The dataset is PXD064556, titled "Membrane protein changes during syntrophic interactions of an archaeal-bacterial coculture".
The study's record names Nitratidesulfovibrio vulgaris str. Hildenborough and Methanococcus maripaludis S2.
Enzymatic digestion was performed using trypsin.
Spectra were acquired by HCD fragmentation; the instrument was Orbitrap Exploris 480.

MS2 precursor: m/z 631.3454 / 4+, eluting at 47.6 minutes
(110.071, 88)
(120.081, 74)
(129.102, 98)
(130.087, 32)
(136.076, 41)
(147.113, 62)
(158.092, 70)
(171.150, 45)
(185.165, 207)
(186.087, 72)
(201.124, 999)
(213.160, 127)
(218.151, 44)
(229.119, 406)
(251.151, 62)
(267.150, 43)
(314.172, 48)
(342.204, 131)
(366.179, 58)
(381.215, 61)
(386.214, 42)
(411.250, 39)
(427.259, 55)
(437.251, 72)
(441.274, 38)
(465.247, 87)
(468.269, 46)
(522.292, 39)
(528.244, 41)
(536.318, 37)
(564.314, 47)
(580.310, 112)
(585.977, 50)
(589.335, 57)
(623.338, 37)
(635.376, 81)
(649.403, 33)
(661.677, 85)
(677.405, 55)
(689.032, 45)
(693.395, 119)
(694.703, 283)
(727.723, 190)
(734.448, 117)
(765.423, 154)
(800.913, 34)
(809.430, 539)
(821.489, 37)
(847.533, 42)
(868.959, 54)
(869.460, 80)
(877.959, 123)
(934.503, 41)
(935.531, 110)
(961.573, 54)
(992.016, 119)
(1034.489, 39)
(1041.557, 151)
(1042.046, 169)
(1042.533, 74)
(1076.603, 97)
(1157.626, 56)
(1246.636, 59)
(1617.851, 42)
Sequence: DILVVDLHPVEDEINKLAQYAK [0.99]
Mods: none
Molecular formula: C114H184N28O36
Theoretical neutral mass: 2521.3428 Da
Error: +3.8 ppm
Share of listed intensity explained: 77%
Cleavages seen: 15 of 21
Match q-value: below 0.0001
Protein: Tetrahydromethanopterin S-methyltransferase subunit B (mtrB, Q6LWZ1)
Protein positions: 27-48
Taxon: Methanococcus maripaludis
Residues the ladder does not order: D1-I2, P9-D12, E13-I14, A18-Q19
What each peak is: 147.113 is y1 | 218.151 is y2 | 381.215 is y3 | 580.310 is y5 | 693.395 is y6 | 821.489 is y7 | 411.250 is y7(2+) | 935.531 is y8 | 468.269 is y8(2+) | 589.335 is y10(2+) | 1617.851 is y14 | 809.430 is y14(2+) | 877.959 is y15(2+) | 934.503 is y16(2+) | 623.338 is y16(3+) | 992.016 is y17(2+) | 661.677 is y17(3+) | 1041.557 is y18(2+) | 694.703 is y18(3+) | 727.723 is y19(3+) | 765.423 is y20(3+) | 229.119 is b2 | 342.204 is b3 | 441.274 is b4 | 129.102 is y1-H2O | 130.087 is y1-NH3 | 800.913 is y14-NH3(2+) | 868.959 is y15-H2O(2+) | 201.124 is a2 | 185.165 is int(LV-CO) | 213.160 is int(LV) | 251.151 is int(LH) | 314.172 is int(VVD) | 366.179 is int(DLH) | 427.259 is int(LVVD) | 465.247 is int(VDLH) | 110.071 is H immonium | 136.076 is Y immonium | 869.460 is y15-H2O(2+) 13C